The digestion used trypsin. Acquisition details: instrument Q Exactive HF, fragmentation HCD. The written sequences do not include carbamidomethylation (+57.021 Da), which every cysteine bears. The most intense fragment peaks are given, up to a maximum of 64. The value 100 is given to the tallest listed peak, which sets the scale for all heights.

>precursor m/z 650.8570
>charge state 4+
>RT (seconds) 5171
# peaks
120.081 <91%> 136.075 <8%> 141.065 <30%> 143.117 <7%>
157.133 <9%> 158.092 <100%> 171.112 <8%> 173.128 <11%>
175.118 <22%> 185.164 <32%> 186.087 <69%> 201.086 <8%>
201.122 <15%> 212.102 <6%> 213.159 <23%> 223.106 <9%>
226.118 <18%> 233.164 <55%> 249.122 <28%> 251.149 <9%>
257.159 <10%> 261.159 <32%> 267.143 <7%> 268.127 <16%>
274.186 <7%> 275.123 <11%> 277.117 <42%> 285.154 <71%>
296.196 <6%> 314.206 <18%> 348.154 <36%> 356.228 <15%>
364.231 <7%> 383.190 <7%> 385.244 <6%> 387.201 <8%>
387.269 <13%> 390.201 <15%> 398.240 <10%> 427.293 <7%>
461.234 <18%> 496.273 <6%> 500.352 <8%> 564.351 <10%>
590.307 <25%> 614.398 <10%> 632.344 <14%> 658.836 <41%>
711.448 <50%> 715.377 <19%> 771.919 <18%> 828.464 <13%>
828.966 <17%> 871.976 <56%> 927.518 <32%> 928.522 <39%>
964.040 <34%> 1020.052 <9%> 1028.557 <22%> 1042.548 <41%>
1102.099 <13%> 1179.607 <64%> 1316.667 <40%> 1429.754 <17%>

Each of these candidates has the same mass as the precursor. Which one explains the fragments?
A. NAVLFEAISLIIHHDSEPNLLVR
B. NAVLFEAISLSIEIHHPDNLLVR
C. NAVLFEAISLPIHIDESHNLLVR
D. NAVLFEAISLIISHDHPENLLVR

Answer: A, NAVLFEAISLIIHHDSEPNLLVR. How many b and y ions does each candidate match? 25 for A, 15 for B, 15 for C and 19 for D.

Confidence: firm, 99%
Peaks accounted for: [(175.118, "y1"), (274.186, "y2"), (387.269, "y3"), (500.352, "y4"), (614.398, "y5"), (711.448, "y6"), (356.228, "y6(2+)"), (927.518, "y8"), (1042.548, "y9"), (1179.607, "y10"), (590.307, "y10(2+)"), (1316.667, "y11"), (658.836, "y11(2+)"), (1429.754, "y12"), (715.377, "y12(2+)"), (771.919, "y13(2+)"), (828.464, "y14(2+)"), (871.976, "y15(2+)"), (928.522, "y16(2+)"), (964.040, "y17(2+)"), (1028.557, "y18(2+)"), (1102.099, "y19(2+)"), (186.087, "b2"), (285.154, "b3"), (398.240, "b4"), (1020.052, "y18-NH3(2+)"), (267.143, "b3-H2O"), (268.127, "b3-NH3"), (158.092, "a2"), (257.159, "a3"), (143.117, "internal AV-CO"), (171.112, "internal AV"), (173.128, "internal IS-CO"), (185.164, "internal VL-CO"), (201.086, "internal EA"), (201.122, "internal IS"), (212.102, "internal PN"), (213.159, "internal VL"), (233.164, "internal LF-CO"), (249.122, "internal FE-CO"), (251.149, "internal IH"), (261.159, "internal LF"), (275.123, "internal HH"), (277.117, "internal FE"), (296.196, "internal ISL-H2O"), (314.206, "internal ISL"), (348.154, "internal FEA"), (364.231, "internal IIH"), (385.244, "internal AISL"), (390.201, "internal LFE"), (461.234, "internal LFEA"), (120.081, "Imm-F"), (828.966, "y14(2+) iso1")]